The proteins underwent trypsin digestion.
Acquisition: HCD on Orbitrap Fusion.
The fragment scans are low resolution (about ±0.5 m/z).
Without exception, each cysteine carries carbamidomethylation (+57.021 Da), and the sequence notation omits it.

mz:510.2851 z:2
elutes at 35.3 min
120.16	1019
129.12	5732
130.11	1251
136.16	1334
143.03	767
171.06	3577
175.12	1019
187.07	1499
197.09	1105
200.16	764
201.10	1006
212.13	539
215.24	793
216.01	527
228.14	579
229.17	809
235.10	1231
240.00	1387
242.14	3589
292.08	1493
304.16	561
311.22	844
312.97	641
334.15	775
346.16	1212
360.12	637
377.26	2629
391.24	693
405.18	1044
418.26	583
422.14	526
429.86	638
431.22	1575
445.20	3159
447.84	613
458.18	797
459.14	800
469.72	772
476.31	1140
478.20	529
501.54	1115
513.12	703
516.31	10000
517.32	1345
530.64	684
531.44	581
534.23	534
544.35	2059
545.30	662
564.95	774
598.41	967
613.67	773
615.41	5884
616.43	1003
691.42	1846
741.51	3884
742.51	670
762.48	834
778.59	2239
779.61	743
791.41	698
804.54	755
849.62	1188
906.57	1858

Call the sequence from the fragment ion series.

With a charge of 2+, the precursor at m/z 510.2851 amounts to 1018.556 Da as a neutral molecule.

From a start of water plus a proton (19.018), the y ions read from the C-terminal end:
y1 175.12: +156.10 = R
y3 346.16: +171.04 = perhaps G + N (order unknown)
y4 445.20: +99.04 = V
y5 516.31: +71.11 = A
y6 615.41: +99.10 = V
y7 778.59: +163.18 = Y
y8 849.62: +71.03 = A
y9 906.57: +56.95 = G
Last y ion to MH+: 112.99 = L/I

b series, N-terminal end first, starting from the mass of a proton (1.007):
b2 171.06: +170.05 = perhaps A + V, or G + L/I (order unknown)
b3 242.14: +71.08 = A
b4 405.18: +163.04 = Y

Result: LGAYVAV[gap 171.04]R, incomplete where a mass is shown. Each L may be isoleucine.

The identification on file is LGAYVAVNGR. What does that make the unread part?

171.04 = NG (calculated 171.064)
Whole peptide: calculated 1018.556 Da, measured 1018.556.

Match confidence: 99%
Fragment ions:
175.12	y1 +R
346.16	y3 +NG
445.20	y4 +V
516.31	y5 +A
615.41	y6 +V
778.59	y7 +Y
849.62	y8 +A
906.57	y9 +G
171.06	b2 +LG
242.14	b3 +A
405.18	b4 +Y
215.24	y2-NH3
598.41	y6-NH3
143.03	a2
377.26	a4
476.31	a5
501.54	prec-H2O++
136.16	imm(Y)
517.32	y5 iso1
616.43	y6 iso1
779.61	y7 iso1